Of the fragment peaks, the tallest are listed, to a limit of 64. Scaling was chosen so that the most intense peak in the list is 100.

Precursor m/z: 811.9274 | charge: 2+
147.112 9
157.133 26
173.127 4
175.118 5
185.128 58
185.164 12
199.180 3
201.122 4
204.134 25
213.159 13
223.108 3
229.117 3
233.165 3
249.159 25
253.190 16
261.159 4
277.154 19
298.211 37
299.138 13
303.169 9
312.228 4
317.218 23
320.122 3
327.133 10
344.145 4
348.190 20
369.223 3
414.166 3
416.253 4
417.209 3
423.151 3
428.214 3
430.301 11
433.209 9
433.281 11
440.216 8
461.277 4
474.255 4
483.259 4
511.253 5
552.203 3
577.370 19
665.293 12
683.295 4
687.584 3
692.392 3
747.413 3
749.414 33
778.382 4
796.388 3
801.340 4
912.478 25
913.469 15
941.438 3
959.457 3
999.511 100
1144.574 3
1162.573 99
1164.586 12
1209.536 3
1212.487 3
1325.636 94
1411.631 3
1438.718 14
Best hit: LAIYYSYGDFLLGK (prob. 0.99)
Mods: none
Molecular formula: C80H115N15O21
Matched intensity: 80%
Backbone bonds with an ion: 12 of 13
Organism: Homo sapiens
Neutral mass: 1621.840 Da
Specificity: one end was not made by the enzyme
Ion assignments: y9 999.511 | y10 1162.573 | y11 1325.636 | b2 185.128 | b3 298.211 | y7 749.414 | a2 157.133 | y8 912.478 | int IY-CO 249.159 | y2 204.134 | y3 317.218 | int AIY 348.190 | int IY 277.154 | y5 577.370 | y12 1438.718 | int YY-CO 299.138 | a4 433.281 | y4 430.301 | int YY 327.133 | y1 147.112 | int GDFL 433.209 | int IYY 440.216 | int AIYY 511.253 | int FL 261.159 | b4 461.277 | int SYGD 423.151 | int GDF 320.122 | y6 692.392 | y10-H2O 1144.574 | int FL-CO 233.165 | int YYS 414.166

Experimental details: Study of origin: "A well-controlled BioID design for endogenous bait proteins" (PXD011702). organism=Homo sapiens. The digestion used trypsin. MS used: Q Exactive. Note that fragments of known charge are reported as if singly charged.